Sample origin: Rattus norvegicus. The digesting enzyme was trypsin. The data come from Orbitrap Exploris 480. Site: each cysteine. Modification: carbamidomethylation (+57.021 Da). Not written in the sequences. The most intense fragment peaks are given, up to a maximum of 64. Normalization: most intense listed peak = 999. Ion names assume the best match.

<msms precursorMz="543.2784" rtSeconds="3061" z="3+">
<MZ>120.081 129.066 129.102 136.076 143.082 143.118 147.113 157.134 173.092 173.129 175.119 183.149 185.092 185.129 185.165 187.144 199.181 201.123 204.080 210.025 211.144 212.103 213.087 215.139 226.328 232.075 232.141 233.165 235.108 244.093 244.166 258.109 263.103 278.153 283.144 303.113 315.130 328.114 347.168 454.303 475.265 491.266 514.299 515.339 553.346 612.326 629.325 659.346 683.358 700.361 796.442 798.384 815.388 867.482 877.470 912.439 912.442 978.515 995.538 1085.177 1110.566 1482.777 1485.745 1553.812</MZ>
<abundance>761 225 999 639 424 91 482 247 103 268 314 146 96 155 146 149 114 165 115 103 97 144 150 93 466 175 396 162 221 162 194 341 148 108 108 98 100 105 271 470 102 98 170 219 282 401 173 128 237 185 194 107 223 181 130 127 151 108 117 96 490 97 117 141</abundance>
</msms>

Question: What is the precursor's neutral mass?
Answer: 1626.813 Da = 3 × (m/z − 1.00728).

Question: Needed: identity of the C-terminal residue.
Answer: R = arginine.

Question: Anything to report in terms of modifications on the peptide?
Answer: Yes, the peptide bears deamidation on N13.

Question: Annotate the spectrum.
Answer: 120.081 = immonium F, 143.082 = b2+, 175.119 = y1+, 232.141 = y2+, 258.109 = b3+, 315.130 = internal-DQA, 347.168 = y3+, 475.265 = y4+, 612.326 = y5+, 683.358 = y6+, 796.442 = y7+, 867.482 = y8+, 978.515 = y9-NH3+, 995.538 = y9+, 1110.566 = y10+, 1485.745 = y13+

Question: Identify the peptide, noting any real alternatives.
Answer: AADFIDQALAHKN[Deamidated]GR
Probability correct: 99%

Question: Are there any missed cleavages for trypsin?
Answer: 1; cleavage was missed after K12.